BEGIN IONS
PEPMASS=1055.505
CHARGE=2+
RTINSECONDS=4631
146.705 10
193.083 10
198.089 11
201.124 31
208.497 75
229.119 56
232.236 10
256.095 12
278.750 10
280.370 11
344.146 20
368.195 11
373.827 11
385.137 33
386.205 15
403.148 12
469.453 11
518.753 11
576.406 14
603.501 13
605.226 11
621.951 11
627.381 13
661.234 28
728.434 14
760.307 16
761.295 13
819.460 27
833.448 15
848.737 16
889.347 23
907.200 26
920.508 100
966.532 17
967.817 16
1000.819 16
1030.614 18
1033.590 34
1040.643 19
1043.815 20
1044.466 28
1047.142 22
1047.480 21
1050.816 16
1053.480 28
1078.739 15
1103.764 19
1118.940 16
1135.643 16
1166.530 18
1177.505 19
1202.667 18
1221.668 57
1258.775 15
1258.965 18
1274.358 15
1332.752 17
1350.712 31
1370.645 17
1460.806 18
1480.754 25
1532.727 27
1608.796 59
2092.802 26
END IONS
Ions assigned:
193.083	y_2+
819.460	y_8+
920.508	y_9+
1033.590	y_10+
1221.668	y_12+
1350.712	y_13+
1608.796	y_15+
229.119	b_2+
344.146	b_3+
760.307	b_7+
889.347	b_8+
1532.727	b_14+
201.124	a_2+
386.205	int(LGNT)
403.148	int(EDSA)
Top hit: VEDSAEEESTLTKLGNTISS (confidence 0.99)
PTMs: none | Formula: C86H144N22O39 | Monoisotopic mass: 2108.9961 Da | Explained intensity: 37% | Bonds covered: 10 of 19 | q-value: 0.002 | Protein: Hypoxia up-regulated protein 1 (HYOU1, Q9Y4L1) | Residues: 564-583 | Taxon: Homo sapiens | Observed mass: 2108.995 Da

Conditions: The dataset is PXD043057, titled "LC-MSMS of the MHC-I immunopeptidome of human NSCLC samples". The sample material stems from Homo sapiens. The peptides were not produced by a protease digestion step. Measurements were performed with orbitrap as the instrument.